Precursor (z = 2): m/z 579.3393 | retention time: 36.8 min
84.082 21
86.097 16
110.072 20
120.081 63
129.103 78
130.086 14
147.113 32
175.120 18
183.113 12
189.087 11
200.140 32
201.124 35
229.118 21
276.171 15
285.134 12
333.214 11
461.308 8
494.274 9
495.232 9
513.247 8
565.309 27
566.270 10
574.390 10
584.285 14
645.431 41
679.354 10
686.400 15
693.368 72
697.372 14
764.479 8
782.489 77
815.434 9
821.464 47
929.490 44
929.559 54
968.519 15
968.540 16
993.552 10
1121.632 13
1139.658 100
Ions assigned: {"147.11": "y1", "333.21": "y3", "461.31": "y4", "574.39": "y5", "645.43": "y6", "782.49": "y7", "929.56": "y8", "229.12": "b2", "513.25": "b4", "584.29": "b5", "697.37": "b6", "129.10": "y1-H2O", "130.09": "y1-NH3", "764.48": "y7-H2O", "495.23": "b4-H2O", "566.27": "b5-H2O", "679.35": "b6-H2O", "993.55": "b9-H2O", "201.12": "a2", "285.13": "internal-FH", "84.08": "immonium K-NH3", "86.10": "immonium L/I", "110.07": "immonium H", "120.08": "immonium F"}
Hits: {"EVFHAIKSVK": "almost certain, 99%"}
PTMs: none
Elemental formula: C54H88N14O14
Theoretical neutral mass: 1156.6604 Da
Protein's organism: Homo sapiens
Neutral mass: 1156.664 Da
Order taken from the database: E1-V2, S8-V9

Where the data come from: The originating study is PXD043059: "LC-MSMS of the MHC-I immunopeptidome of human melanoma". Material from Homo sapiens was analysed. Sample preparation did not include digestion with a protease. Instrument of acquisition: orbitrap.